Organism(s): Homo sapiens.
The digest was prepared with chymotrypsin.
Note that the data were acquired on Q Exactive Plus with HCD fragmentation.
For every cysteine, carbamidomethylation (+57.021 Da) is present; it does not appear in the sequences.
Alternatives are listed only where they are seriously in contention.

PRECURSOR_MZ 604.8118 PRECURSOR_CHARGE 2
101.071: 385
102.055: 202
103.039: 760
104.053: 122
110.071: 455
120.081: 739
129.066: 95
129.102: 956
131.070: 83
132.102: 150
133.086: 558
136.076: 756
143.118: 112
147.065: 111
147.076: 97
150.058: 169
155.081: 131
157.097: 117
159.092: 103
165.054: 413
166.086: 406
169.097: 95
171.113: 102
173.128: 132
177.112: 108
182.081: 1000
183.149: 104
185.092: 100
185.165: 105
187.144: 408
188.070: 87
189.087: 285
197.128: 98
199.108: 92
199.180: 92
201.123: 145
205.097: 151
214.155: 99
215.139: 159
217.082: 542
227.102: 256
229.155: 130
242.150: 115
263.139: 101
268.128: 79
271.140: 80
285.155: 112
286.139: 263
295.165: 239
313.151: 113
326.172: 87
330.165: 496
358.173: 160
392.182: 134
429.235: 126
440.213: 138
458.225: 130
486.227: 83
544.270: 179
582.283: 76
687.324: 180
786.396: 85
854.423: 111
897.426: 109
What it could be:
#1 SELVSNGVQIY	high
Formula: C53H85N13O19
Calculated mass: 1207.6085 Da
Backbone bonds with an ion: 7 of 10
Specificity: one end was not made by the enzyme
Fragment assignments:
  101.071 immonium Q
  102.055 immonium E
  136.076 immonium Y
  182.081 y(1)
  189.087 a(2)
  217.082 b(2)
  271.140 internal NGV
  285.155 internal GVQ
  295.165 y(2)
  330.165 b(3)
  358.173 internal VSNG
  429.235 b(4)
  687.324 b(7)
  786.396 b(8)
  897.426 b(9)-NH3